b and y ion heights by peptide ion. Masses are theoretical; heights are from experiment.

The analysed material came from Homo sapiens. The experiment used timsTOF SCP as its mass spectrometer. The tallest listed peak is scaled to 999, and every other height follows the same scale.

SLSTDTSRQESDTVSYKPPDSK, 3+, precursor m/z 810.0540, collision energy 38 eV
-----
288.155|916 "b3"
504.230|431 "b5"
510.772|855 "y9^2"
543.277|545 "y5"
654.289|999 "b12^2"
671.372|583 "y6"
797.863|984 "b15^2"
834.436|500 "y7"
1098.009|643 "b20^2"
1114.519|659 "y20^2"
-----

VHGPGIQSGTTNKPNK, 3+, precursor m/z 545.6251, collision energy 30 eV
-----
237.135|133 "b2"
261.156|210 "y2"
294.156|153 "b3"
345.190|296 "b7^2"
351.201|205 "y6^2"
358.208|756 "y3"
388.706|177 "b8^2"
391.209|165 "b4"
401.725|253 "y7^2"
417.217|245 "b9^2"
430.235|81 "y8^2"
448.230|699 "b5"
467.741|263 "b10^2"
473.751|336 "y9^2"
486.303|448 "y4"
537.781|160 "y10^2"
561.314|999 "b6"
594.323|158 "y11^2"
600.346|532 "y5"
622.833|202 "y12^2"
639.333|93 "b13^2"
671.360|448 "y13^2"
689.373|310 "b7"
699.870|699 "y14^2"
701.394|386 "y6"
768.400|110 "y15^2"
776.405|109 "b8"
802.442|282 "y7"
833.426|126 "b9"
859.463|172 "y8"
946.495|376 "y9"
1035.522|129 "b11"
1074.554|165 "y10"
1149.565|107 "b12"
-----

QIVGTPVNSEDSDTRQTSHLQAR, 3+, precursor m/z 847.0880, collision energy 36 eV
-----
242.150|533 "b2"
341.218|631 "b3"
398.240|282 "b4"
499.287|392 "b5"
596.340|337 "b6"
599.326|178 "y10^2"
700.355|539 "y12^2"
757.869|999 "y13^2"
1020.988|398 "y18^2"
1071.512|411 "y19^2"
1100.023|613 "y20^2"
1149.557|656 "y21^2"
-----

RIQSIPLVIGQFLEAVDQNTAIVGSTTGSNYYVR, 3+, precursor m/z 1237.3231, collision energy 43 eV
-----
437.251|91 "y3"
598.367|518 "b5"
676.906|999 "b12^2"
714.357|572 "y5"
858.410|844 "y7"
940.536|636 "b17^2"
1060.506|445 "y9"
1112.110|627 "b20^2"
1147.629|763 "b21^2"
1204.171|981 "b22^2"
1204.559|445 "y11"
1253.705|890 "b23^2"
-----

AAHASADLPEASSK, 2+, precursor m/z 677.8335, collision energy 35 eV
-----
351.178|699 "b4"
392.214|601 "y4"
438.210|544 "b5"
509.247|999 "b6"
618.309|617 "y6"
624.274|609 "b7"
731.393|634 "y7"
737.358|341 "b8"
846.420|487 "y8"
917.457|950 "y9"
963.453|479 "b10"
1004.490|203 "y10"
1075.527|544 "y11"
-----

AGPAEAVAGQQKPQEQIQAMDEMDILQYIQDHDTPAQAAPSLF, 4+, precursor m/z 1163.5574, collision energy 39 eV
-----
463.255|476 "y4"
534.292|453 "y5"
605.329|407 "y6"
733.388|999 "y7"
804.425|492 "y8"
901.478|292 "y9"
-----

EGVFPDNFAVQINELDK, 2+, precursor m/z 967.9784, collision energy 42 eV
-----
286.140|999 "b3"
375.224|422 "y3"
433.208|628 "b4"
504.266|211 "y4"
530.261|481 "b5"
618.309|261 "y5"
645.288|339 "b6"
731.393|270 "y6"
759.331|335 "b7"
859.452|307 "y7"
906.399|188 "b8"
958.520|247 "y8"
977.436|353 "b9"
1029.557|385 "y9"
1076.505|197 "b10"
1176.626|261 "y10"
1502.749|183 "y13"
-----